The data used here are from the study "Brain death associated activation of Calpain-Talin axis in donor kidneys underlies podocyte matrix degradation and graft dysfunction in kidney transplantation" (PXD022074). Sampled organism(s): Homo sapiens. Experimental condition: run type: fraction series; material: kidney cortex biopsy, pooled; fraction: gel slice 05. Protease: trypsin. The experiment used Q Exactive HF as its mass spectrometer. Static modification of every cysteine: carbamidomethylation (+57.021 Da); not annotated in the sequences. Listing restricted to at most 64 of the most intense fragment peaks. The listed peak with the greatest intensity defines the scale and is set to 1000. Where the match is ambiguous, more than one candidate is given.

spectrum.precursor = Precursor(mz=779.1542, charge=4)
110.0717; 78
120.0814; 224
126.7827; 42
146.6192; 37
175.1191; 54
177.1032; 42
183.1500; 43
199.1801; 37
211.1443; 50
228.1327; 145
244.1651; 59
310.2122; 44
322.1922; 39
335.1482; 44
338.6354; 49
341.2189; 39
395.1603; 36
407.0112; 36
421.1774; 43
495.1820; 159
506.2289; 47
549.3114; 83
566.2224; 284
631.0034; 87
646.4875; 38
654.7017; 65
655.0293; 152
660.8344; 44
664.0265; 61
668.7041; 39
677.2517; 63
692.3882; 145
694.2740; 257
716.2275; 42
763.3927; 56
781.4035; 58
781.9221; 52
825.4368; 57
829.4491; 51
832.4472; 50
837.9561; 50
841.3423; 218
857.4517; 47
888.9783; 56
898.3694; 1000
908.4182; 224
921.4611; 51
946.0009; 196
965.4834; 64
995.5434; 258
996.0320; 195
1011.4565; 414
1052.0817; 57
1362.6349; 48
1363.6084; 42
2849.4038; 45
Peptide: AGVLAHLEEERDLKITDVIIGFQACCR - 99%
PTMs: only the fixed ones; Chemical formula: C134H221N39O42S2; Theoretical neutral mass: 3112.5798 Da; Share of listed intensity explained: 66%; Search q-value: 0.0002; From protein: Myosin-9 (MYH9, P35579); Organism: Homo sapiens; Neutral mass: 3112.588 Da
Fragment annotation:
- immonium H, 110.0717
- immonium F, 120.0814
- y1, 175.1191
- b3, 228.1327
- y2, 335.1482
- b4, 341.2189
- y6^2, 421.1774
- y3, 495.1820
- y8^2, 506.2289
- b6, 549.3114
- y4, 566.2224
- b17^3, 631.0034
- b12^2, 660.8344
- b18^3, 664.0265
- y5-NH3, 677.2517
- y5, 694.2740
- b15-NH3^2, 829.4491
- b15^2, 837.9561
- y6, 841.3423
- y7, 898.3694
- b17^2, 946.0009
- b18^2, 995.5434
- y8, 1011.4565
- b19^2, 1052.0817